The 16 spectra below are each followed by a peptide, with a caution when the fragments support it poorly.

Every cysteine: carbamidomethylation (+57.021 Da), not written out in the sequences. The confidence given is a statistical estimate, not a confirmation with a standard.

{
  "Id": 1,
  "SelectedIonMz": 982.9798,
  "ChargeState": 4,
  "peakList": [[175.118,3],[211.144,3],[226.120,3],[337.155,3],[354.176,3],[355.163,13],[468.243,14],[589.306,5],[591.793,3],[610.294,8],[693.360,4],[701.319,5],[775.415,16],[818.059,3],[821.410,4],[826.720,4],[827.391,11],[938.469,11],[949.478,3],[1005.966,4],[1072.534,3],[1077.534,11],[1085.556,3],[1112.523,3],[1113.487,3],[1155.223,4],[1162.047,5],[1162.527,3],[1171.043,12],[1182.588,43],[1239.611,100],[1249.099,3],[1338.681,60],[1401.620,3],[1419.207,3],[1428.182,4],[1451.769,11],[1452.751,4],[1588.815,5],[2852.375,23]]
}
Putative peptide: LPEQPQQQQPGGQQQDHDTTVHIVGPFYSVQSAQR
Confidence: probable, 90%
Ion assignments:
1239.61 y11
1338.68 y12
1182.59 y10
2852.38 y26
775.42 y7
468.24 b4
355.16 int. PEQ
1171.04 b21 2+
938.47 y8
1077.53 b9
1451.77 y13
610.29 int. PQQQQ
1588.82 y14
589.31 y5
1162.05 b21-H2O 2+
821.41 b7
693.36 b6
826.72 b22 3+
949.48 b8
591.79 y10 2+
175.12 y1
1162.53 b21-NH3 2+
211.14 b2
354.18 int. QPQ
226.12 int. QP

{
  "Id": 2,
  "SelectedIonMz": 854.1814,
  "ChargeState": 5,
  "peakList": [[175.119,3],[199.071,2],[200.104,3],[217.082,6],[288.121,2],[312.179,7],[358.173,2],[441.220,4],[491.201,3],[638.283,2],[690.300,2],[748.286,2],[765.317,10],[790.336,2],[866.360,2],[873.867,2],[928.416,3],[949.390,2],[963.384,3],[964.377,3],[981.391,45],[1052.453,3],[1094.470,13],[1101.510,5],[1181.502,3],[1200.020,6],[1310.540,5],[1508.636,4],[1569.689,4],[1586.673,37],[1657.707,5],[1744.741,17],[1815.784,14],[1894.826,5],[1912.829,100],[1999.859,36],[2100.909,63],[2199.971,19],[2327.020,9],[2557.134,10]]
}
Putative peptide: QRSDYDTDLSESEAISAAQVTSPASAPSETEDESRDEHR
Confidence: secure, 98%
Ion assignments:
1912.83 y17
2100.91 y19
981.39 b8
1586.67 y13
1999.86 y18
2199.97 y20
1744.74 y15
1815.78 y16
1094.47 b9
2557.13 y24
765.32 b6
312.18 y2
217.08 int. DT
1657.71 y14
1894.83 y17-H2O
1310.54 b11
441.22 y3
1508.64 b13-H2O
200.10 int. AQ
964.38 b8-NH3
175.12 y1
928.42 y7
963.38 b8-H2O
491.20 b8 2+
1181.50 b10
790.34 b14-H2O 2+
288.12 int. SEA
638.28 y17 3+
199.07 int. DT-H2O
866.36 b7
748.29 b6-NH3
358.17 int. SAAQ
690.30 b12-H2O 2+

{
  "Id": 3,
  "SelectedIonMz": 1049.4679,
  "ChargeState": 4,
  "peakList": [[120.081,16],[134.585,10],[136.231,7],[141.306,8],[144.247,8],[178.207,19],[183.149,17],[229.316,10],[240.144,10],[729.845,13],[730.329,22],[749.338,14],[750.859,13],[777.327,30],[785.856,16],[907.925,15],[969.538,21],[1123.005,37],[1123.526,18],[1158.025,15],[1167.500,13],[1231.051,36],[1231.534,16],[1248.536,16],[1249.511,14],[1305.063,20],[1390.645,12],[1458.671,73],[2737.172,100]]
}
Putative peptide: LEHRPTAHQNSNDSLGGWEDSEFEPIEENVDENNASK
Confidence: uncertain, 60%
Ion assignments:
2737.17 b24
1458.67 y13
1123.01 b20 2+
1231.05 b22 2+
777.33 y7
1248.54 y11
120.08 imm. F
785.86 b14-NH3 2+
1158.03 b21-NH3 2+
907.93 b17 2+
750.86 b13 2+
729.85 y13 2+

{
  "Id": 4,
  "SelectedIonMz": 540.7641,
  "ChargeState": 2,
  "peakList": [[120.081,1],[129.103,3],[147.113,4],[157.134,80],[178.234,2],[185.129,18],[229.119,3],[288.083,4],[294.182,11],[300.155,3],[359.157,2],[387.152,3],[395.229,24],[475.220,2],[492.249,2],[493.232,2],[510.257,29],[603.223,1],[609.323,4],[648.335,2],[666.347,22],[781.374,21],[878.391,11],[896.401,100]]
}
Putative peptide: no reliable match

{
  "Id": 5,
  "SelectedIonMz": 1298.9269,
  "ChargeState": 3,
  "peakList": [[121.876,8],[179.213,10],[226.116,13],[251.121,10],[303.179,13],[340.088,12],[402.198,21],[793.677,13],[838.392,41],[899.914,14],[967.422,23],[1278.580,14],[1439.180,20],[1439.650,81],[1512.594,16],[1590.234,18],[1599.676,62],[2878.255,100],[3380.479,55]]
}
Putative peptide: LSSNLSDSDVPQVLSHDTTEGLSTDSEIESETMSQR
Confidence: uncertain, 60%
Ion assignments:
1599.68 y14
3380.48 y31
967.42 y8
402.20 b4
1439.18 y26 2+
1278.58 y11-H2O
303.18 y2

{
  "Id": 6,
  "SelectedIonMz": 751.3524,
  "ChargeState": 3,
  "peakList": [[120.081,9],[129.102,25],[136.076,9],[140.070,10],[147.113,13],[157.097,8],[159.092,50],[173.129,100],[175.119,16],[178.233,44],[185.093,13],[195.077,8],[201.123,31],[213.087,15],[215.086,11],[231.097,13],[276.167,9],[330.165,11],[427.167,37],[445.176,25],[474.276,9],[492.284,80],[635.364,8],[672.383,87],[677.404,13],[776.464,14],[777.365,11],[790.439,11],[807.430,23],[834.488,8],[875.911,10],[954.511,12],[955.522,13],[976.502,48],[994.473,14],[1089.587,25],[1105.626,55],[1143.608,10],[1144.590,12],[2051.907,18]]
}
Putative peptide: none found

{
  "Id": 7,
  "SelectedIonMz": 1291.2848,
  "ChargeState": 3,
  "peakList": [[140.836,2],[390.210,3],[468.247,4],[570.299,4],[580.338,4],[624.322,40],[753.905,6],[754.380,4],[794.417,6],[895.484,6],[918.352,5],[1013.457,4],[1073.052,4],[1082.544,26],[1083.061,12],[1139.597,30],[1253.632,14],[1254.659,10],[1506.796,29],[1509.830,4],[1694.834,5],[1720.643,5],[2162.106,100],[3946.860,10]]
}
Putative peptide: SGGSGETSDSAIATIGSTMPPTATSTPGVNPFTGLPHSQR
Confidence: uncertain, 60%
Ion assignments:
2162.11 y21
624.32 y5
1139.60 y10
1506.80 y14
1253.63 y11
753.91 y14 2+
895.48 y8
794.42 y7
918.35 b11-H2O
1694.83 y16
468.25 int. PPTAT
1073.05 y21-NH3 2+
570.30 y10 2+
390.21 y3

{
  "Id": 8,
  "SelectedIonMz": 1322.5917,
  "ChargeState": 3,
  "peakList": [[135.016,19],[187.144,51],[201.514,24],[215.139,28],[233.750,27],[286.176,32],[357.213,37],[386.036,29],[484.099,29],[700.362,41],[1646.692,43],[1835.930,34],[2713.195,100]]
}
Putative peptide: TLAAMTSFVESDGEGAEPKPSVSEDDEEDELPARDEL
Confidence: uncertain, 60%
Ion assignments:
2713.20 y25
187.14 a2
700.36 y6
357.21 b4
286.18 b3
215.14 b2

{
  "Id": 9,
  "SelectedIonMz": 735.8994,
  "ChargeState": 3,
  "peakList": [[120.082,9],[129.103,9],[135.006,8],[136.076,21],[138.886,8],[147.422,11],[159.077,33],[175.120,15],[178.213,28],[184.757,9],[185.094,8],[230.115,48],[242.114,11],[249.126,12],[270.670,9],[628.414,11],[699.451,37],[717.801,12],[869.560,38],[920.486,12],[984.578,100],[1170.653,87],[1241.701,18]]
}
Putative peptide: not identified

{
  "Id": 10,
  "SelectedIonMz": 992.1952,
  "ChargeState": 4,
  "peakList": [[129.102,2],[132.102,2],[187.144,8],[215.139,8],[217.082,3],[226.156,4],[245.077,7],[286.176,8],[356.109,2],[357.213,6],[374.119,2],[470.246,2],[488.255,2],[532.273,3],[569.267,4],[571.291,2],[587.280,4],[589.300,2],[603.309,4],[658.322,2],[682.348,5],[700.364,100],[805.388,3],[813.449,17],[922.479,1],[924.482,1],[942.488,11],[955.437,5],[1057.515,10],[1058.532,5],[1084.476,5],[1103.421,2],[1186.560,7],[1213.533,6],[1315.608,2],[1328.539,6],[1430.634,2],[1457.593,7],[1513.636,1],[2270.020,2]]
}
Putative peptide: TLAAMTSFVESDGEGAEPKPSVSEDDEEDELPARDEL
Confidence: probable, 90%
Ion assignments:
700.36 y6
813.45 y7
942.49 y8
1057.52 y9
187.14 a2
286.18 b3
215.14 b2
245.08 int. ED
1186.56 y10
357.21 b4
682.35 y6-H2O
226.16 int. PK
569.27 int. PARDE
603.31 y5
805.39 b8-H2O
532.27 y4
217.08 int. ES
374.12 int. DEE
2270.02 y20
356.11 int. DEE-H2O
1430.63 y12
658.32 b7-H2O
132.10 y1
488.26 b5
571.29 b6-H2O
589.30 b6
470.25 b5-H2O
1315.61 y11
1513.64 y28-H2O 2+
924.48 y8-H2O
922.48 b9

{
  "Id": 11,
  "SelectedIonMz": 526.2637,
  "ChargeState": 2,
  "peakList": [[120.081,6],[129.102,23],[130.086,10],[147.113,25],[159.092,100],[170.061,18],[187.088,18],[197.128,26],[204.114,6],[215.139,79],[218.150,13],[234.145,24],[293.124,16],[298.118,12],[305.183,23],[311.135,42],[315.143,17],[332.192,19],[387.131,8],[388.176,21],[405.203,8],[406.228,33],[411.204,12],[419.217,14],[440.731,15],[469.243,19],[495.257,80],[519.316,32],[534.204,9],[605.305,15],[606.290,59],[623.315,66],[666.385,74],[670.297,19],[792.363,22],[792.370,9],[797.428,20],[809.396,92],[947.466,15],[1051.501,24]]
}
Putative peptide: ELWQYNAK
Confidence: secure, 98%
Ion assignments:
159.09 imm. W
809.40 y6
495.26 y4
215.14 a2
623.32 y5
606.29 y5-NH3
147.11 y1
129.10 y1-H2O
332.19 y3
218.15 y2
411.20 b3-H2O
130.09 y1-NH3
792.37 y6-NH3
405.20 y6 2+

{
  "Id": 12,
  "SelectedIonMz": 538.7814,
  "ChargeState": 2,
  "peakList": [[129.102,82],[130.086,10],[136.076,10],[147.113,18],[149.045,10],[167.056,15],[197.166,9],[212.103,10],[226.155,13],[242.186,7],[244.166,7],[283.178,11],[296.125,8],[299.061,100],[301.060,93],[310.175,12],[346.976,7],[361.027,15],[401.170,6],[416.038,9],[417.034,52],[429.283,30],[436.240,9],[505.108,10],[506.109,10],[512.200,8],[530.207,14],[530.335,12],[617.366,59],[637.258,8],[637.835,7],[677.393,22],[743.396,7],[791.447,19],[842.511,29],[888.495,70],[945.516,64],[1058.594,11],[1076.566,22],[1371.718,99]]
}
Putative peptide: unidentified

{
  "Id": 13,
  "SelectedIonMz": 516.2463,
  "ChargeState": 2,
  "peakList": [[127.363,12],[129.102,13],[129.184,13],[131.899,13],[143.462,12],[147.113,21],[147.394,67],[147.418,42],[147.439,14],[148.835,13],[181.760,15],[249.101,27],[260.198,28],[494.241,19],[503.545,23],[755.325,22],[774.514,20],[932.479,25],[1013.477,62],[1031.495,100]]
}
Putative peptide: unknown

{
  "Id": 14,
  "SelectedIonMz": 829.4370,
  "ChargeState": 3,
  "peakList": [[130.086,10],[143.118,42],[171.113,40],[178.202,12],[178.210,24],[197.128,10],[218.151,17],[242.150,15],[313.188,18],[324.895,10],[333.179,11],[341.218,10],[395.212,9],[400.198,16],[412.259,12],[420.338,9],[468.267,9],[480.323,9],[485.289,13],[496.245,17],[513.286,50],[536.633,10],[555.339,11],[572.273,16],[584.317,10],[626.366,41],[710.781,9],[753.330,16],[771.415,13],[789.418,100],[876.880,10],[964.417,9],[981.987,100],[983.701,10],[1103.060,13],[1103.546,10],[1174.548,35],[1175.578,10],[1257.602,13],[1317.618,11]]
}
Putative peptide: no confident match

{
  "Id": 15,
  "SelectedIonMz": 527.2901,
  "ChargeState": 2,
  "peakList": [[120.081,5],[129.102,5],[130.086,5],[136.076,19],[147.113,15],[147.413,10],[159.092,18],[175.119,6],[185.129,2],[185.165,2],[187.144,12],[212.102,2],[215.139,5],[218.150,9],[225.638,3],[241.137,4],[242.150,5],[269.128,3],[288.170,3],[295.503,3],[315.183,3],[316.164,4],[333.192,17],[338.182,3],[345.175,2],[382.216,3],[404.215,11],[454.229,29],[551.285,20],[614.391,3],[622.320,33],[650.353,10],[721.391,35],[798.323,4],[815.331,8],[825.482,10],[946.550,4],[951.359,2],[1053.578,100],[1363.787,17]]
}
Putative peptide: no confident match

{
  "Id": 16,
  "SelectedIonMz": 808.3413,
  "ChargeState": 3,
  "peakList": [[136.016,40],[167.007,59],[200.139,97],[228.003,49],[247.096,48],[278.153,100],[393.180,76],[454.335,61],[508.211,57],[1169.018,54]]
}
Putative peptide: FCVAQSTSAALCCNPFTDDMK
Confidence: uncertain, 60%
Ion assignments:
278.15 y2
393.18 y3
508.21 y4

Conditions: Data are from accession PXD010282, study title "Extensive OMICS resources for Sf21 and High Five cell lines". Organisms in this study: Spodoptera frugiperda and Trichoplusia ni. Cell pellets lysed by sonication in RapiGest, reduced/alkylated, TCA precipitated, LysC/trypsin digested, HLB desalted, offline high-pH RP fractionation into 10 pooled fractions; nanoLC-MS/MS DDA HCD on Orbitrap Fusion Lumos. Peptides were generated by digestion with trypsin. Peaks come from MaxQuant's processed lists, in which most multiply charged fragments are given as 1+.